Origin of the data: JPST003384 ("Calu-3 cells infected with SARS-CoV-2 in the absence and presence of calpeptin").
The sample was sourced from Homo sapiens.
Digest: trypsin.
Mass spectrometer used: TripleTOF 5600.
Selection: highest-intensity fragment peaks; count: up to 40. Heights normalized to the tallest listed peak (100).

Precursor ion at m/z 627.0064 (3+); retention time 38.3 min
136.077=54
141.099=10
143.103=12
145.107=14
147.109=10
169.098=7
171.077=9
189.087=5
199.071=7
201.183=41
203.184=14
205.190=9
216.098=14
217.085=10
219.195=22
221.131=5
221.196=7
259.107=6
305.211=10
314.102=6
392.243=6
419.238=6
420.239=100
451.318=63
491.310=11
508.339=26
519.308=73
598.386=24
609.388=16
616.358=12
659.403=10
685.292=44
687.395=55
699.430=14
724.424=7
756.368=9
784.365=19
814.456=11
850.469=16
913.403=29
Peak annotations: 451.318 = y1 +K(itraq8), 598.386 = y2 +F, 699.430 = y3 +T, 814.456 = y4 +D, 420.239 = b1 +(itraq8)-D, 519.308 = b2 +V, 616.358 = b3 +P, 687.395 = b4 +A, 850.469 = b5 +Y, 392.243 = a1, 491.310 = a2, 659.403 = a4, 169.098 = internal PA, 216.098 = internal SQ, 136.077 = Imm-Y, 305.211 = cleaved tag
Suggested sequence: (itraq8)-DVPAYSQDTFK(itraq8), probability 99%
Modifications: an iTRAQ 8-plex tag on the N-terminus and an iTRAQ 8-plex tag on K11
Formula: C71[13C]14H131N19[15N]2O26
Calculated monoisotopic mass: 1877.9985 Da
Share of listed intensity explained: 59%
Cleavages seen: 9 of 10
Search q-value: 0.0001
Taxon: Homo sapiens
Stretches of unproven order: S6-Q7